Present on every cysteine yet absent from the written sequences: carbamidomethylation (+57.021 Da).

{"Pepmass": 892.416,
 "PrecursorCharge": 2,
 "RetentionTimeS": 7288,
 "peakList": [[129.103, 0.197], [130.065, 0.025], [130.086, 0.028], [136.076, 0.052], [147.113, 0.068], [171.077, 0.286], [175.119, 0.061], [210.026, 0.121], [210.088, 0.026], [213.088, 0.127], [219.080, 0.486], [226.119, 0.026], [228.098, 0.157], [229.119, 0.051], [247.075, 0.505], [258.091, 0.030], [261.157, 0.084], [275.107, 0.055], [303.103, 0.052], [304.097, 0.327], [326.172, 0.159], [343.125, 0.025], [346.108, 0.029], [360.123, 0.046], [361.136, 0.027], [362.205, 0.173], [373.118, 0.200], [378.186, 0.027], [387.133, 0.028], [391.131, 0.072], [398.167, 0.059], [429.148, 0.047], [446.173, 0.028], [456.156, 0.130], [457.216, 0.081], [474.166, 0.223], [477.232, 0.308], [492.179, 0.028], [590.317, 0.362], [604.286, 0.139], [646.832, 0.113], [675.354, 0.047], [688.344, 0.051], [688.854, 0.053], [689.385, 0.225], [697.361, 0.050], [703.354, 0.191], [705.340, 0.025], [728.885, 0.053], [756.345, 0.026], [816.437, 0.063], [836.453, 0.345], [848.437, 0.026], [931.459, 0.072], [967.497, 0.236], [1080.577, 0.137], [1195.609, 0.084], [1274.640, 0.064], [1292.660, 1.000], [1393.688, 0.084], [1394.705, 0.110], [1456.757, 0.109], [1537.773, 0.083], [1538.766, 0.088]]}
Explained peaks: y1 +K = 147.113; y2 +N = 261.157; y3 +T = 362.205; y4 +D = 477.232; y5 +I = 590.317; y6 +V = 689.385; y7 +F = 836.453; y8 +M = 967.497; y9 +L = 1080.577; y10 +D = 1195.609; y11 +P = 1292.660; y11 2+ = 646.832; y12 2+ +T = 697.361; y14 +GS = 1537.773; b2 +DM = 247.075; b3 +G = 304.097; b4 +S = 391.131; b5 +T = 492.179; y1-H2O = 129.103; y1-NH3 = 130.086; y11-H2O = 1274.640; y12-H2O 2+ = 688.344; y12-NH3 2+ = 688.854; b4-H2O = 373.118; b5-H2O = 474.166; a2 = 219.080; int. PD = 213.088; int. DL = 229.119; int. PDL = 326.172; int. MFV = 378.186; int. PDLM = 457.216; int. PDLMF = 604.286; int. PDLMFV = 703.354; y14 isotope = 1538.766
ID: DMGSTPDLMFVIDTNK
ID confidence: 99%
Mods: none; Elemental formula: C76H122N18O27S2; Theoretical neutral mass: 1782.8168 Da; Backbone bonds with an ion: 14 of 15; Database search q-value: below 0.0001; Precursor neutral mass: 1782.817 Da

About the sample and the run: Proteins were subjected to digestion with trypsin. Run on Q Exactive.